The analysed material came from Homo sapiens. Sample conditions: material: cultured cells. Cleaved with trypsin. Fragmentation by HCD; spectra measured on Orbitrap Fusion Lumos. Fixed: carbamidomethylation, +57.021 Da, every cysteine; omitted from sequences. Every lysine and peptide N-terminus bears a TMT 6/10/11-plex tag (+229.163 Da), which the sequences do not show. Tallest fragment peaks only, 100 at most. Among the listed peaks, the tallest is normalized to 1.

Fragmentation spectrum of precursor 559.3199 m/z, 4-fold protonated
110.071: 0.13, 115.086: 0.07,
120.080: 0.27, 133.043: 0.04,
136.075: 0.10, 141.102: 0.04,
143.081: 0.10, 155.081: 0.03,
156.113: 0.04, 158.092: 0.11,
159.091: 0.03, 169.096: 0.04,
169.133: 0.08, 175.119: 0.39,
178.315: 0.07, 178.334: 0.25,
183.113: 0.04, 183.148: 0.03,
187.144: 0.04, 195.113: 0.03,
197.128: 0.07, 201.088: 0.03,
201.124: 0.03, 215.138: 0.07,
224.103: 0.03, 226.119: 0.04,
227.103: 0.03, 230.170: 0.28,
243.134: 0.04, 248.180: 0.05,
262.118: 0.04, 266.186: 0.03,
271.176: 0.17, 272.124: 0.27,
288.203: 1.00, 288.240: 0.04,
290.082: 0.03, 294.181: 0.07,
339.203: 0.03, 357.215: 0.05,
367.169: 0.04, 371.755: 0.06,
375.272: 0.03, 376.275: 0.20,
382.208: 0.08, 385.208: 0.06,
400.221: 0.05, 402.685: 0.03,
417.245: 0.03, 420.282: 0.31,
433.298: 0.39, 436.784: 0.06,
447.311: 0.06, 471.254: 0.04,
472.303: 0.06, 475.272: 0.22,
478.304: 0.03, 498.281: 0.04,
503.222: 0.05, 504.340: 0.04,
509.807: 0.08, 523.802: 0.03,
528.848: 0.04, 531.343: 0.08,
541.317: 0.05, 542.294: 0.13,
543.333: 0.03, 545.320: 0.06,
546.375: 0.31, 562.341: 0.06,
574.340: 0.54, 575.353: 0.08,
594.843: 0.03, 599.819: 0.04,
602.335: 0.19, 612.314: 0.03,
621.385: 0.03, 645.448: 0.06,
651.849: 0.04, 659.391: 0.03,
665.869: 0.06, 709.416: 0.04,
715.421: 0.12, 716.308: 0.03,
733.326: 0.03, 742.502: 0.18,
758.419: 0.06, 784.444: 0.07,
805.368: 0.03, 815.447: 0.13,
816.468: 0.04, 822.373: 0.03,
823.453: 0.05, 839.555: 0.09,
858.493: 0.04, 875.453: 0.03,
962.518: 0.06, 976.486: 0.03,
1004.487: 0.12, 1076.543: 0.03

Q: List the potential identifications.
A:
- TSGVPSGFNFTAPPVLGK (0.99)

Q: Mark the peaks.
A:
b4	574.340
y2	433.298
y6 2+	420.282
tag ion	230.170
immonium F	120.080
b3	475.272
y1	376.275
y5	742.502
b7	815.447
y6	839.555
PPV internal	294.181
y4	645.448
b8	962.518
y5 2+	371.755
b6	758.419
PSGFN internal	503.222

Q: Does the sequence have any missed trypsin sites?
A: No.